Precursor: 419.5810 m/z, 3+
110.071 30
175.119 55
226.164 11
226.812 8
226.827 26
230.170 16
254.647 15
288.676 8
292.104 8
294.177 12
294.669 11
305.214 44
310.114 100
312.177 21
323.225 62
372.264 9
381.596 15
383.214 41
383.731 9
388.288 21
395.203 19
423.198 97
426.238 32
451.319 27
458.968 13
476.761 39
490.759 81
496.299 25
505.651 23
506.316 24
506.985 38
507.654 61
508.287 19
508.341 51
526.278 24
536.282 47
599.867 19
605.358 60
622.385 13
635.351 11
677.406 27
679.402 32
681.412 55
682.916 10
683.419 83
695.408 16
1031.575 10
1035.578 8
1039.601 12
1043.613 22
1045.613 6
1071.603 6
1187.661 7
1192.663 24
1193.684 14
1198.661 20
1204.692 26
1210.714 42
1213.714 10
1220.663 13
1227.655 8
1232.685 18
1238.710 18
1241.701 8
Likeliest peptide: DGHLIVNGK(+304.21)
Certainty: 99%
Chemical formula: C49[13C]7H94N14[15N]2O16
Precursor error: +0.2 ppm
Matched intensity: 31%
Bonds covered: 6 of 8
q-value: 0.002
Ion assignments: b3 = 310.114 | b4 = 423.198 | y3-17 = 605.358 | y2 = 508.341 | b5 = 536.282 | whole tag = 305.214 | immonium H = 110.071 | y1 = 451.319 | b8-17^2 = 395.203 | a5 = 508.287 | y3 = 622.385 | b6 = 635.351 | y1^2 = 226.164 | b3-18 = 292.104

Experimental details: Protein digestion was performed with trypsin. Spectra were acquired on Orbitrap Fusion Lumos.